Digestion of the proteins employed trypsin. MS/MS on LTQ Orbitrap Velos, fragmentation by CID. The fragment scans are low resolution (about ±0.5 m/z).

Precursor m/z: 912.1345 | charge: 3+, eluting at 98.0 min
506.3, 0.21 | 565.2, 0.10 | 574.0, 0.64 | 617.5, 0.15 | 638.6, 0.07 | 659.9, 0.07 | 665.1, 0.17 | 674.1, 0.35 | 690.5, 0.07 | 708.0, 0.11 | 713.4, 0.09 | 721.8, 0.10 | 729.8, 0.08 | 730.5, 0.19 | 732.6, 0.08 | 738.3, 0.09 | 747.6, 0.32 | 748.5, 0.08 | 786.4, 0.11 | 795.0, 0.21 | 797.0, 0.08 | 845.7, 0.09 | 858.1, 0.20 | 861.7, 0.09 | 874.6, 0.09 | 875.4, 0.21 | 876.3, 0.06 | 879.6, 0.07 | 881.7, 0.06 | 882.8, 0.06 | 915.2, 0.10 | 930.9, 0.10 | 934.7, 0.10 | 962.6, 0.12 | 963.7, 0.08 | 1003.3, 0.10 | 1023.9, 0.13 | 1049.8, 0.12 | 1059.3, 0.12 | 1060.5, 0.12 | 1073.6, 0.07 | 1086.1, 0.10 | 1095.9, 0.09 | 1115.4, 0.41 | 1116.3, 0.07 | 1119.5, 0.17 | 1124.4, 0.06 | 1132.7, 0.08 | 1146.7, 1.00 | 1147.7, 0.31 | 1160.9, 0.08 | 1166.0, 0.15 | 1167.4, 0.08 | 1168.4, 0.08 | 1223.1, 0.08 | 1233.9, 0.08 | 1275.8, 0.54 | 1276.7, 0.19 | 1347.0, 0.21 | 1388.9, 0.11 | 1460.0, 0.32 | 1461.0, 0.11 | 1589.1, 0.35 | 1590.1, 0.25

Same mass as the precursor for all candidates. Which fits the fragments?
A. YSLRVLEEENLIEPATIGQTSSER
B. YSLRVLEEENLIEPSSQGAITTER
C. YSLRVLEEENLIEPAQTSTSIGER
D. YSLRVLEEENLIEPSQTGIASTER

Result: B, YSLRVLEEENLIEPSSQGAITTER. Totals of matched b and y ions: 17 for A, 25 for B, 17 for C and 20 for D.

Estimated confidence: 0.99
What each peak is: 506.3 [y4], 690.5 [y6], 747.6 [y7], 875.4 [y8], 962.6 [y9], 1049.8 [y10], 1146.7 [y11], 574.0 [y11^2+], 1275.8 [y12], 638.6 [y12^2+], 1388.9 [y13], 858.1 [y23^3+], 732.6 [b6], 861.7 [b7], 1119.5 [b9], 617.5 [b10^2+], 1347.0 [b11], 674.1 [b11^2+], 1460.0 [b12], 1589.1 [b13], 795.0 [b13^2+], 930.9 [b16^2+], 1115.4 [b20^2+], 1166.0 [b21^2+], 721.8 [b12-H2O^2+], 786.4 [b13-H2O^2+], 730.5 [b12^2+ or y7-NH3], 748.5 [y7 isotope], 876.3 [y8 isotope], 963.7 [y9 isotope], 1147.7 [y11 isotope], 1276.7 [y12 isotope], 1461.0 [b12 isotope], 1590.1 [b13 isotope]